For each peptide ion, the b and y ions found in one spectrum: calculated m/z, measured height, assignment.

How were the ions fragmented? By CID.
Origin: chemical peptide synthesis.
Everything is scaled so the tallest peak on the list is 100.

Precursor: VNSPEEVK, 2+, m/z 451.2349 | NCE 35
mass=147.113, height=6 <y1>
mass=214.119, height=57 <b2>
mass=246.181, height=18 <y2>
mass=301.151, height=41 <b3>
mass=301.163, height=41 <y5²⁺>
mass=344.679, height=8 <y6²⁺>
mass=375.224, height=9 <y3>
mass=398.203, height=1 <b4>
mass=401.701, height=17 <y7²⁺>
mass=504.266, height=4 <y4>
mass=527.246, height=3 <b5>
mass=601.319, height=96 <y5>
mass=656.289, height=10 <b6>
mass=688.351, height=100 <y6>
mass=755.357, height=8 <b7>
mass=802.394, height=17 <y7>

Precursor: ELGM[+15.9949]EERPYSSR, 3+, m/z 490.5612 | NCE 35
mass=175.095, height=1 <y3²⁺>
mass=175.119, height=1 <y1>
mass=243.134, height=3 <b2>
mass=262.151, height=1 <y2>
mass=300.155, height=1 <b3>
mass=305.153, height=31 <y5²⁺>
mass=349.183, height=6 <y3>
mass=383.204, height=81 <y6²⁺>
mass=431.192, height=3 <b7²⁺>
mass=447.725, height=62 <y7²⁺>
mass=512.246, height=100 <y4>
mass=561.250, height=1 <b9²⁺>
mass=576.233, height=1 <b5>
mass=585.764, height=9 <y9²⁺>
mass=604.766, height=1 <b10²⁺>
mass=609.299, height=58 <y5>
mass=614.275, height=41 <y10²⁺>
mass=648.282, height=1 <b11²⁺>
mass=670.817, height=1 <y11²⁺>
mass=705.276, height=1 <b6>
mass=765.400, height=1 <y6>
mass=861.377, height=1 <b7>
mass=894.443, height=1 <y7>

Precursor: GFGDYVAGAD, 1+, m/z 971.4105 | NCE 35
mass=333.140, height=2 <y4>
mass=377.146, height=7 <b4>
mass=432.209, height=9 <y5>
mass=540.209, height=6 <b5>
mass=595.272, height=8 <y6>
mass=639.277, height=51 <b6>
mass=710.299, height=56 <y7>
mass=710.314, height=56 <b7>
mass=767.321, height=32 <y8>
mass=767.336, height=32 <b8>
mass=838.373, height=100 <b9>
mass=914.389, height=1 <y9>

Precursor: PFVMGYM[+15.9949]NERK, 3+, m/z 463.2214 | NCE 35
mass=147.113, height=1 <y1>
mass=152.111, height=1 <y2²⁺>
mass=245.128, height=23 <b2>
mass=303.214, height=7 <y2>
mass=344.197, height=9 <b3>
mass=347.171, height=3 <y5²⁺>
mass=428.703, height=3 <y6²⁺>
mass=432.257, height=2 <y3>
mass=457.213, height=11 <y7²⁺>
mass=475.237, height=2 <b4>
mass=532.259, height=3 <b5>
mass=546.299, height=7 <y4>
mass=572.268, height=100 <y9²⁺>
mass=621.276, height=3 <b10²⁺>
mass=645.802, height=90 <y10²⁺>
mass=693.335, height=2 <y5>
mass=695.322, height=6 <b6>
mass=842.358, height=1 <b7>
mass=856.398, height=1 <y6>
mass=913.420, height=3 <y7>
mass=956.400, height=1 <b8>
mass=1044.460, height=1 <y8>
mass=1085.443, height=1 <b9>

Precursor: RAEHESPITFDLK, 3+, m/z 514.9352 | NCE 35
mass=147.113, height=1 <y1>
mass=188.116, height=1 <y3²⁺>
mass=228.146, height=1 <b2>
mass=247.627, height=6 <b4²⁺>
mass=260.197, height=31 <y2>
mass=312.148, height=21 <b5²⁺>
mass=312.174, height=21 <y5²⁺>
mass=355.664, height=51 <b6²⁺>
mass=357.188, height=5 <b3>
mass=375.224, height=1 <y3>
mass=404.191, height=5 <b7²⁺>
mass=417.242, height=22 <y7²⁺>
mass=460.733, height=11 <b8²⁺>
mass=460.758, height=11 <y8²⁺>
mass=494.247, height=18 <b4>
mass=522.292, height=2 <y4>
mass=584.791, height=1 <b10²⁺>
mass=593.809, height=1 <y10²⁺>
mass=623.290, height=19 <b5>
mass=623.340, height=19 <y5>
mass=642.304, height=100 <b11²⁺>
mass=658.330, height=1 <y11²⁺>
mass=698.846, height=2 <b12²⁺>
mass=710.322, height=20 <b6>
mass=736.424, height=4 <y6>
mass=807.374, height=1 <b7>
mass=833.477, height=28 <y7>
mass=920.458, height=11 <b8>
mass=920.509, height=11 <y8>
mass=1021.506, height=1 <b9>
mass=1049.551, height=1 <y9>
mass=1283.601, height=1 <b11>

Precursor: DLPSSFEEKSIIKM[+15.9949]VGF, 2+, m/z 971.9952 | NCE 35
mass=322.176, height=1 <y3>
mass=326.171, height=1 <b3>
mass=413.203, height=1 <b4>
mass=469.212, height=7 <y4>
mass=500.235, height=1 <b5>
mass=517.245, height=1 <b9²⁺>
mass=560.761, height=1 <b10²⁺>
mass=584.326, height=1 <y10²⁺>
mass=597.307, height=19 <y5>
mass=617.304, height=1 <b11²⁺>
mass=647.304, height=4 <b6>
mass=673.846, height=2 <b12²⁺>
mass=710.391, height=12 <y6>
mass=722.381, height=2 <y12²⁺>
mass=737.893, height=8 <b13²⁺>
mass=765.897, height=3 <y13²⁺>
mass=776.346, height=7 <b7>
mass=809.413, height=3 <y14²⁺>
mass=811.411, height=15 <b14²⁺>
mass=823.475, height=5 <y7>
mass=857.940, height=100 <y15²⁺>
mass=860.945, height=17 <b15²⁺>
mass=889.456, height=10 <b16²⁺>
mass=905.389, height=11 <b8>
mass=910.507, height=14 <y8>
mass=914.482, height=60 <y16²⁺>
mass=1033.484, height=4 <b9>
mass=1038.602, height=9 <y9>
mass=1120.516, height=9 <b10>
mass=1167.644, height=8 <y10>
mass=1233.600, height=13 <b11>
mass=1296.687, height=6 <y11>
mass=1346.684, height=26 <b12>
mass=1443.755, height=4 <y12>
mass=1474.779, height=14 <b13>
mass=1530.787, height=2 <y13>
mass=1617.819, height=2 <y14>
mass=1621.814, height=1 <b14>
mass=1714.872, height=2 <y15>

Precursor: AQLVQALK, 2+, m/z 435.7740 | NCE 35
mass=147.113, height=4 <y1>
mass=200.103, height=43 <b2>
mass=230.150, height=1 <y4²⁺>
mass=260.197, height=2 <y2>
mass=313.187, height=17 <b3>
mass=331.234, height=4 <y3>
mass=336.226, height=1 <y6²⁺>
mass=400.255, height=5 <y7²⁺>
mass=412.255, height=8 <b4>
mass=459.293, height=9 <y4>
mass=540.314, height=2 <b5>
mass=558.361, height=38 <y5>
mass=611.351, height=2 <b6>
mass=671.445, height=100 <y6>
mass=724.435, height=9 <b7>
mass=799.504, height=1 <y7>

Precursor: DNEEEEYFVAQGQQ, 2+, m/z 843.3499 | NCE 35
mass=275.135, height=2 <y2>
mass=332.156, height=10 <y3>
mass=359.120, height=1 <b3>
mass=460.215, height=15 <y4>
mass=488.162, height=6 <b4>
mass=531.252, height=74 <y5>
mass=617.205, height=9 <b5>
mass=630.321, height=58 <y6>
mass=746.247, height=25 <b6>
mass=777.389, height=71 <y7>
mass=909.311, height=38 <b7>
mass=940.452, height=34 <y8>
mass=1056.379, height=45 <b8>
mass=1069.495, height=25 <y9>
mass=1155.448, height=100 <b9>
mass=1198.537, height=6 <y10>
mass=1226.485, height=22 <b10>
mass=1327.580, height=1 <y11>
mass=1354.543, height=15 <b11>
mass=1411.565, height=3 <b12>
mass=1539.623, height=12 <b13>